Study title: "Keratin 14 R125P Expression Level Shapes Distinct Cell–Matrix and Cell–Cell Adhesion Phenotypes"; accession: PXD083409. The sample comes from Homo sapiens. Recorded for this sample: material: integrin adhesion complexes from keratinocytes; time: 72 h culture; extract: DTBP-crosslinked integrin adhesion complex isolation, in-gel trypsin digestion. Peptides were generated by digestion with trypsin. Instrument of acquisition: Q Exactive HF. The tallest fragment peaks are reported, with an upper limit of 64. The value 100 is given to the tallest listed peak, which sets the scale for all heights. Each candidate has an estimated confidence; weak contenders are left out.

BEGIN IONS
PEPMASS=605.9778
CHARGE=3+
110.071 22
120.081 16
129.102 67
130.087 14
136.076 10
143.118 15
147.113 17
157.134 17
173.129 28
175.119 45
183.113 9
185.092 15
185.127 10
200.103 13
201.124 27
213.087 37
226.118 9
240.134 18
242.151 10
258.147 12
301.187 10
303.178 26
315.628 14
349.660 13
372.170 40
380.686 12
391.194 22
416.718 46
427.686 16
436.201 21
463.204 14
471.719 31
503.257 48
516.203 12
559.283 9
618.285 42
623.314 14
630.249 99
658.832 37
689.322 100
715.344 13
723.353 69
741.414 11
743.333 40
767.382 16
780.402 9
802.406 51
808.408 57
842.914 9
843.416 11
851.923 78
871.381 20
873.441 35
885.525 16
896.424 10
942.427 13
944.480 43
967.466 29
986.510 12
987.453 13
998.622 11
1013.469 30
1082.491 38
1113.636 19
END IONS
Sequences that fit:
- ISGIEAQLGDVRADSER, 99%
Molecular formula: C74H126N24O29
Precursor mass error: -0.4 ppm
Cleavages seen: 10 of 16
Source protein: Keratin, type I cytoskeletal 19 (KRT19, P08727)
Position in protein: 342-358
Protein's organism: Homo sapiens
Measured neutral mass: 1814.912 Da
Ions assigned:
  173.129 a2
  175.119 y1
  183.113 b2-H2O
  201.124 b2
  240.134 b3-H2O
  258.147 b3
  391.194 y3
  416.718 y7^2+
  559.283 y10^2+
  623.314 y11^2+
  658.832 y12^2+
  715.344 y6-H2O
  723.353 y13^2+
  808.408 y15^2+
  842.914 y16-H2O^2+
  843.416 y16-NH3^2+
  851.923 y16^2+
  967.466 b10-NH3
  987.453 y9-NH3